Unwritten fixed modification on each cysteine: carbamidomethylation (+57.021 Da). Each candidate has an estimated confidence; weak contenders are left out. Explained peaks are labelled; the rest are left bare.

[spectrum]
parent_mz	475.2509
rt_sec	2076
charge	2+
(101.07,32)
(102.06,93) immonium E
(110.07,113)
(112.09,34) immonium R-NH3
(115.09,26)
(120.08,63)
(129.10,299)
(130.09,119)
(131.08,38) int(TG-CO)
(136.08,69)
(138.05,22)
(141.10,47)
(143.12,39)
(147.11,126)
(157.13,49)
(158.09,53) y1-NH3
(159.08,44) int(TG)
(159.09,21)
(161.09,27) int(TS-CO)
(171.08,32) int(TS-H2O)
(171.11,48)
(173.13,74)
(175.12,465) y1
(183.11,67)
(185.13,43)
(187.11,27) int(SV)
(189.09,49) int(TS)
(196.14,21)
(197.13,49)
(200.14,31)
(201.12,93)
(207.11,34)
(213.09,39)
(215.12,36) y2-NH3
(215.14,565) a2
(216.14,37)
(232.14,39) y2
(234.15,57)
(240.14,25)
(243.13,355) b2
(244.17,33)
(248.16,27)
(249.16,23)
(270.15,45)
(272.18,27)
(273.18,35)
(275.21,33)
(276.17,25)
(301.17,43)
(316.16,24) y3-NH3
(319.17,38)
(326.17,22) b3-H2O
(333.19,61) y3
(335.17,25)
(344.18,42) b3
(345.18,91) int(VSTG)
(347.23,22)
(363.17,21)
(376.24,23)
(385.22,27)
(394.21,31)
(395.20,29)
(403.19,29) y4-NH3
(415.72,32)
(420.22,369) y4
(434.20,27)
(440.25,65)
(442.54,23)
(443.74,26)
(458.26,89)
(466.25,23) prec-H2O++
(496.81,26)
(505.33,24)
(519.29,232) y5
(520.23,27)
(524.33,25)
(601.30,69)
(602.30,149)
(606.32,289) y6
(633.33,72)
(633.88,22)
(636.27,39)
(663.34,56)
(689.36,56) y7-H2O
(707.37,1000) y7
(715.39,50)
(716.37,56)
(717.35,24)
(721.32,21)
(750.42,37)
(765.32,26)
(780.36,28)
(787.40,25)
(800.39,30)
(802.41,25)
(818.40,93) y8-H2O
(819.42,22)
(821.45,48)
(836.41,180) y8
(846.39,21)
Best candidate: LETSVSTGR
ID confidence: near certain, 99%
Modified residues: none | Precursor mass error: -0.4 ppm | Matched intensity: 57% | Precursor neutral mass: 948.487 Da | Residues the ladder does not order: none

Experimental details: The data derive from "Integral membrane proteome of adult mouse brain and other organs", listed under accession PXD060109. The sample comes from Mus musculus. Conditions of this sample: genotype: wild type; material: kidney; extract: integral membrane fraction (carbonate-extracted); time: adult. Proteins were digested with trypsin.